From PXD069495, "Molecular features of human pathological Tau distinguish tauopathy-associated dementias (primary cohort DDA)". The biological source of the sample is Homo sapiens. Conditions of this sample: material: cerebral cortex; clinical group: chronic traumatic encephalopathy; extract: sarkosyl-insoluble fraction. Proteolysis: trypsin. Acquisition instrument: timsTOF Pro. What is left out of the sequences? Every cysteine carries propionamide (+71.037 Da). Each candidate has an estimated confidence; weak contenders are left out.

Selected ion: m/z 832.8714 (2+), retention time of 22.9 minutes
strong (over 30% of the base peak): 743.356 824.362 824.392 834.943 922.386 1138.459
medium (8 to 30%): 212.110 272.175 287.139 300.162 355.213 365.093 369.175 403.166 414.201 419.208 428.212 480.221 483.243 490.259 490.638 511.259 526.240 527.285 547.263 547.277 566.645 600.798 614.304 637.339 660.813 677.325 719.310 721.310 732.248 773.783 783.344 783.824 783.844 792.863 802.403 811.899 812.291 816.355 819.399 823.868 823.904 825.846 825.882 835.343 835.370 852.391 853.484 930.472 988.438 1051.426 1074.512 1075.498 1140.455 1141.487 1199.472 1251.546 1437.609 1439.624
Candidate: VQGELSESNCGAM[Oxidation]PR
How sure: very strong
Elemental formula: C65H109N21O26S2; Backbone bonds with an ion: 11 of 14; From protein: Contactin-associated protein 1 (CNTNAP1, P78357); Residues: 1241-1255; Order not shown by the fragments: G3-E4, G11-A12, P14-R15
Ion assignments: 1138.46 y10, 824.36 p-NH3++, 743.36 b7, 922.39 y8, 721.31 y6, 1051.43 y9, 823.87 p-H2O++, 272.18 y2, 719.31 y13++, 419.21 y3, 1251.55 y11, 1437.61 y13, 835.34 y7, 414.20 b4, 547.26 y5, 527.29 b5, 428.21 internal QGEL, 783.84 y14++ isotope, 783.34 y14++, 614.30 b6